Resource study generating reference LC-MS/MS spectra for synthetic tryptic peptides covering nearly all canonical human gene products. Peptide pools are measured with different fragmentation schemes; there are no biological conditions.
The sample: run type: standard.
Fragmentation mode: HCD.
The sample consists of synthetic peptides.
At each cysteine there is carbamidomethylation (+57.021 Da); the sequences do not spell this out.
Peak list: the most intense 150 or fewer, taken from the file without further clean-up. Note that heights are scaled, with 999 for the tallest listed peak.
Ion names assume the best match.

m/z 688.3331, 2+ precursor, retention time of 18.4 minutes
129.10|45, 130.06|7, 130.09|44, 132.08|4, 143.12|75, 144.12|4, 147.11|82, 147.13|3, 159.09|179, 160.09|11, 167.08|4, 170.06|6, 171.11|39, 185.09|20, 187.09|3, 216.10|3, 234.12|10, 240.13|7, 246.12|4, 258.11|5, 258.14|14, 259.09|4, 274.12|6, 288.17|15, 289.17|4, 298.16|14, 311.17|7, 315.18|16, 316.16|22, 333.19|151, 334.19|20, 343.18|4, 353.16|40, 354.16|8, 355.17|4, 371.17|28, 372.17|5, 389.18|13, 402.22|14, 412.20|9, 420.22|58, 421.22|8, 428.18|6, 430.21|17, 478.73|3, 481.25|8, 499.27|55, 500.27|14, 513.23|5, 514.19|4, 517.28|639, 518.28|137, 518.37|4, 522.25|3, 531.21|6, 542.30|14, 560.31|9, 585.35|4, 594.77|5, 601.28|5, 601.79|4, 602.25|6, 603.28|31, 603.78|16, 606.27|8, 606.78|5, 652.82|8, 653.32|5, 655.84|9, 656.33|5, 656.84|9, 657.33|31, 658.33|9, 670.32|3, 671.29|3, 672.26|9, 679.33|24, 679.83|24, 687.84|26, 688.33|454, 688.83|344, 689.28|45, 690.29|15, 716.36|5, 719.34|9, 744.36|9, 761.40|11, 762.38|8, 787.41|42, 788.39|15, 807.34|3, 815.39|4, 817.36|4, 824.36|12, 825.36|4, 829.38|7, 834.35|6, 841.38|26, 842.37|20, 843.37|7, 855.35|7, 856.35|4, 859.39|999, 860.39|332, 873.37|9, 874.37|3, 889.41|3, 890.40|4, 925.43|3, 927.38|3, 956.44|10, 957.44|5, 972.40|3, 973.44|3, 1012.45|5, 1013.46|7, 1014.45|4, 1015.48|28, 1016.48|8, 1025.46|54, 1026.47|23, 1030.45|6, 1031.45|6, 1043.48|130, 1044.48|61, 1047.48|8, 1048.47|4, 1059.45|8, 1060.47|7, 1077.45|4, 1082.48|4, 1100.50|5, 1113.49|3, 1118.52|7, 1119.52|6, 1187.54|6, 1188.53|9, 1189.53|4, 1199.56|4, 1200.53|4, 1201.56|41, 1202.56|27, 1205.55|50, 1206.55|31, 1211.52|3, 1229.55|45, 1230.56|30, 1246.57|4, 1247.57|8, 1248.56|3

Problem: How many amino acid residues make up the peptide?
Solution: 13 residues in total.

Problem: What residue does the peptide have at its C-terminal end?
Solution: K (lysine).

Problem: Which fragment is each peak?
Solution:
147.11 y1 +K
333.19 y2 +W
420.22 y3 +S
517.28 y4 +P
719.34 y6 +SD
834.35 y7 +D
1047.48 y9 +GR
1118.52 y10 +A
1205.55 y11 +S
603.28 y11(2+)
652.82 y12(2+) +V
171.11 b2 +AV
258.14 b3 +S
542.30 b6 +AGR
657.33 b7 +D
744.36 b8 +S
859.39 b9 +D
956.44 b10 +P
478.73 b10(2+)
1043.48 b11 +S
522.25 b11(2+)
1229.55 b12 +W
129.10 y1-18
130.09 y1-17
315.18 y2-18
316.16 y2-17
402.22 y3-18
499.27 y4-18
973.44 y8-17
1030.45 y9-17
1187.54 y11-18
1188.53 y11-17
594.77 y11-17(2+)
240.13 b3-18
311.17 b4-18
841.38 b9-18
842.37 b9-17
1025.46 b11-18
513.23 b11-18(2+)
606.27 b12-18(2+)
143.12 a2
1015.48 a11
1201.56 a12
679.33 p-18(2+)
688.33 p(2+)
167.08 int PS-18
185.09 int PS
216.10 int SAG
246.12 int SW-28
274.12 int SW
353.16 int PSW-18
371.17 int PSW
159.09 immonium W
144.12 a2 isotope
160.09 immonium W isotope
334.19 y2 isotope
354.16 int PSW-18 isotope
372.17 int PSW isotope
421.22 y3 isotope
500.27 y4-18 isotope
518.28 y4 isotope
603.78 y11(2+) isotope
606.78 b12-18(2+) isotope
653.32 y12(2+) isotope
658.33 b7 isotope
679.83 p-18(2+) isotope
688.83 p(2+) isotope
843.37 b9-17 isotope
860.39 b9 isotope
957.44 b10 isotope
1016.48 a11 isotope
1026.47 b11-18 isotope
1031.45 y9-17 isotope
1044.48 b11 isotope
1119.52 y10 isotope
1189.53 y11-17 isotope
1202.56 a12 isotope
1206.55 y11 isotope
1230.56 b12 isotope

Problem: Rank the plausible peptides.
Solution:
  AVSAGRDSDPSWK (confident, 99%)

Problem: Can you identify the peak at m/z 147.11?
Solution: Peak at m/z 147.11, assigned y1: the last residue (K), charge 1+.

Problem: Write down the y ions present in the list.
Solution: y1, y2, y3, y4, y6, y7, y9, y10, y11 and y12.

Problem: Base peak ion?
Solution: m/z 859.39 is labelled b9, which refers to the first 9 residues (AVSAGRDSD), charge 1+.

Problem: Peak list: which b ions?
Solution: b2, b3, b6, b7, b8, b9, b10, b11 and b12.